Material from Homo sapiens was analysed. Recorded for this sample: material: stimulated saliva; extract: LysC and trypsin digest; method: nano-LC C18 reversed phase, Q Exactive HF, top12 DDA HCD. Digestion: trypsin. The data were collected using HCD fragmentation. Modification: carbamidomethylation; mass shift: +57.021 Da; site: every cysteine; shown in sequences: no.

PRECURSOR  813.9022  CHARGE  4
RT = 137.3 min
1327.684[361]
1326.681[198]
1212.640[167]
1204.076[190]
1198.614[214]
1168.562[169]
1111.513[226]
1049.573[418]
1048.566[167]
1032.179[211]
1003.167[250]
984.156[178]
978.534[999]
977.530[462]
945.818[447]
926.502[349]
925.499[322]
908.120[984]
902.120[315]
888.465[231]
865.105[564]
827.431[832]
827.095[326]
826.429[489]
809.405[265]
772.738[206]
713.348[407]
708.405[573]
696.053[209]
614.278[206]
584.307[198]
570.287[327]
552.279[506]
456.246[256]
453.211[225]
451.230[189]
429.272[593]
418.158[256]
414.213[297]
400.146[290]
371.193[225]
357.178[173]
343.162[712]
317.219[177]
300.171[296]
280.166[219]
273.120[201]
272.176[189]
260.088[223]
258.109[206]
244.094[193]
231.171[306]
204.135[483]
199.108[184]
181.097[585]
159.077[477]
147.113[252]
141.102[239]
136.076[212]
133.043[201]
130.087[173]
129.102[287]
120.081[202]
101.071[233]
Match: TGSGDIENYN[+0.9840]DATQVRDCRLSGLLDLALGK - 35%; TGSGDIEN[+0.9840]YNDATQVRDCRLSGLLDLALGK - 35%; TGSGDIENYNDATQ[+0.9840]VRDCRLSGLLDLALGK - 20%
The peaks do not settle the modification site.
Fragment matches (top candidate): y1 147.113; y2 204.135; y3 317.219; y13^2 708.405; y19^3 696.053; y21^3 772.738; y22^3 827.095; y23^3 865.105; y24^3 908.120; y25^3 945.818; y26^3 984.156; y27^3 1003.167; y28^3 1032.179; b2 159.077; b5 418.158; y1-18 129.102; y1-17 130.087; y6-17^2 300.171; b5-18 400.146; precursor-18^4 809.405; int SGD 260.088; int IEN 357.178; imm. Q 101.071; imm. C(cam) 133.043; imm. Y 136.076; y22^3 13C 827.431